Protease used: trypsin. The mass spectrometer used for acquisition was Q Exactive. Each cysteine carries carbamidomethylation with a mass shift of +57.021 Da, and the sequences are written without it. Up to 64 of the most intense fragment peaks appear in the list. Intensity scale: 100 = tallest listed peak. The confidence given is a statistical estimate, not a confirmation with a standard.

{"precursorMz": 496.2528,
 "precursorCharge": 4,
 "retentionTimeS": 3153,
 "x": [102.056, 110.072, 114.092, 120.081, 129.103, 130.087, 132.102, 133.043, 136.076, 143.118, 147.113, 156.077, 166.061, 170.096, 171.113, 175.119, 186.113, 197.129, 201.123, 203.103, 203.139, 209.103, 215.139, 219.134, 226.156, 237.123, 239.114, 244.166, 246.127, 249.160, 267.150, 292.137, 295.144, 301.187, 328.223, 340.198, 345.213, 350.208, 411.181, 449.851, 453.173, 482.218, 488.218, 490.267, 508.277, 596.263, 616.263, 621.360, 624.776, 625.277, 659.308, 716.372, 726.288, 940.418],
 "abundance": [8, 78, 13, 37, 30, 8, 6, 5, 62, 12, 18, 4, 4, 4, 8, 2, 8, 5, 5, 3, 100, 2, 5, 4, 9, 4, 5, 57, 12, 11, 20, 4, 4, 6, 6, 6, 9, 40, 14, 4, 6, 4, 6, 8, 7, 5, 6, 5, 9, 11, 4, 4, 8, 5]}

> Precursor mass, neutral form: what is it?
The expression (m/z − 1.00728) × 4 evaluates to 1980.982 Da.

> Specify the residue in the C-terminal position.
It is lysine (K).

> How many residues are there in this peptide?
17 residues long.

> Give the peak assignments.
y1 = 147.113, y2 = 244.166, y3 = 345.213, y4 = 508.277, y5 = 621.360, b3 = 411.181, b4 = 482.218, b6 = 726.288, b8 = 940.418, b10 2+ = 596.263, b11 2+ = 624.776, y1-H2O = 129.103, y1-NH3 = 130.087, y2-H2O = 226.156, y4-H2O = 490.267, b11-NH3 2+ = 616.263, a1 = 133.043, a2 = 246.127, internal GI-CO = 143.118, internal GI = 171.113, internal IT-H2O = 197.129, internal HA = 209.103, internal IT = 215.139, internal TH = 239.114, internal HAED = 453.173, Imm-E = 102.056, Imm-H = 110.072, Imm-Y = 136.076, b11 2+ isotope = 625.277

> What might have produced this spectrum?
#1 CIHAEDITHNGIIYTPK: confident, 99%

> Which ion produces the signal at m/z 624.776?
It is b11 2+ at m/z 624.776: the first 11 residues (CIHAEDITHNG), charge 2+.

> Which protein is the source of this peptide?
Pregnancy zone protein (LOC100061763, F6REX3), residues 641 to 657.

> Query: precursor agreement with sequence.
The expected m/z is 496.2505, making the error +4.7 ppm.